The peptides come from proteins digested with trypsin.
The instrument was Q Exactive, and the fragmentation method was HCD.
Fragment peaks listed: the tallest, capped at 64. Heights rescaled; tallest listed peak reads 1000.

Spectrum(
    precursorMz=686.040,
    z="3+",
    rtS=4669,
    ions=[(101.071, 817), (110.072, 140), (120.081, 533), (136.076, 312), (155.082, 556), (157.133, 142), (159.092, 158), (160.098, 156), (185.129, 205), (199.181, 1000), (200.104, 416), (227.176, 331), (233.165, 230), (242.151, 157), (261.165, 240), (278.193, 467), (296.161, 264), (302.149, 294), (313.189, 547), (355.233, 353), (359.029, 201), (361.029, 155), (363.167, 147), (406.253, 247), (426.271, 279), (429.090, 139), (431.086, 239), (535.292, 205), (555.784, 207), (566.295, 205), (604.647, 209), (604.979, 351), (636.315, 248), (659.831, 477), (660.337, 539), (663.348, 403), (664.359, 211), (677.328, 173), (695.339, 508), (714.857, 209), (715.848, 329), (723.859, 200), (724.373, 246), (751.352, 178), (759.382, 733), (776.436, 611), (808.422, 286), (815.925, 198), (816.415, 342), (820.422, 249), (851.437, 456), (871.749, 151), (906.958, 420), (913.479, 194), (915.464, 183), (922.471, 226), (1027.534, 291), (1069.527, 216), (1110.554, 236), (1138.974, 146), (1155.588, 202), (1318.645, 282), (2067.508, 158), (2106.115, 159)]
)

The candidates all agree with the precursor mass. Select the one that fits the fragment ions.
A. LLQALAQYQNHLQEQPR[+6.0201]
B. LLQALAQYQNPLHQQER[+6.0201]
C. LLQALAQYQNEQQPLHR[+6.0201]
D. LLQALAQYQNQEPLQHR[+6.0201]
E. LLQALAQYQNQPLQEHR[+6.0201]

Select A (LLQALAQYQNHLQEQPR[+6.0201]). Matched b and y ions stand at 18 for A, 14 for B, 13 for C, 13 for D and 13 for E.

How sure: 99%
Interpreted peaks: 278.19 y2 | 406.25 y3 | 535.29 y4 | 663.35 y5 | 776.44 y6 | 913.48 y7 | 1027.53 y8 | 1155.59 y9 | 1318.65 y10 | 659.83 y10^2 | 723.86 y11^2 | 759.38 y12^2 | 815.93 y13^2 | 851.44 y14^2 | 915.46 y15^2 | 227.18 b2 | 355.23 b3 | 426.27 b4 | 261.17 y2-NH3 | 714.86 y11-H2O^2 | 906.96 y15-NH3^2 | 199.18 a2 | 157.13 int. AL-CO | 185.13 int. AL | 200.10 int. QA | 242.15 int. LQ | 313.19 int. LQA | 363.17 int. AQY | 101.07 imm(Q) | 110.07 imm(H) | 136.08 imm(Y) | 660.34 y10^2 isotope